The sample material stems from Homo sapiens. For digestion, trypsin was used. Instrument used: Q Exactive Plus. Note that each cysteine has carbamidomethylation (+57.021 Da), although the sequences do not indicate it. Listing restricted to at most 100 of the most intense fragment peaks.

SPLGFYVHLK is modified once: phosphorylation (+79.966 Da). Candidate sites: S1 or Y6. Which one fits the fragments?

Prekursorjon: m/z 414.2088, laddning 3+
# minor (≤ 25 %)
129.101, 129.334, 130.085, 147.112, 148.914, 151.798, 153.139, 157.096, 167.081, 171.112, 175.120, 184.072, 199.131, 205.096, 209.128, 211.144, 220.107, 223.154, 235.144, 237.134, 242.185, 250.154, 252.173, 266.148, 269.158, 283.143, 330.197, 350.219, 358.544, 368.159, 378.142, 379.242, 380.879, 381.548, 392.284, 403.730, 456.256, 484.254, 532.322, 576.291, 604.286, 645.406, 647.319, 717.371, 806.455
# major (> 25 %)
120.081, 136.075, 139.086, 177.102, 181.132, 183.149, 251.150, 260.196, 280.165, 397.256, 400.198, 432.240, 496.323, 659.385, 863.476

Localization to S1 is in line with y7^2+ at 432.240, y5 at 659.385 and y7 at 863.476; localization to Y6 is not. S1 is the site: S[Phospho]PLGFYVHLK.

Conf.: 99%
Fragment ions:
  147.112 y1
  260.196 y2
  397.256 y3
  199.131 y3^2+
  496.323 y4
  659.385 y5
  330.197 y5^2+
  806.455 y6
  403.730 y6^2+
  863.476 y7
  432.240 y7^2+
  358.544 y9^3+
  378.142 b3
  129.101 y1-H2O
  130.085 y1-NH3
  242.185 y2-H2O
  379.242 y3-H2O
  167.081 b2-H3PO4
  280.165 b3-H3PO4
  484.254 b5-H3PO4
  647.319 b6-H3PO4
  381.548 precursor-H3PO4^3+
  171.112 internal LG
  177.102 internal GF-CO
  183.149 internal PL-CO
  205.096 internal GF
  211.144 internal PL
  223.154 internal HL-CO
  237.134 internal VH
  251.150 internal HL
  350.219 internal VHL
  368.159 internal GFY
  400.198 internal YVH
  120.081 F immonium
  136.075 Y immonium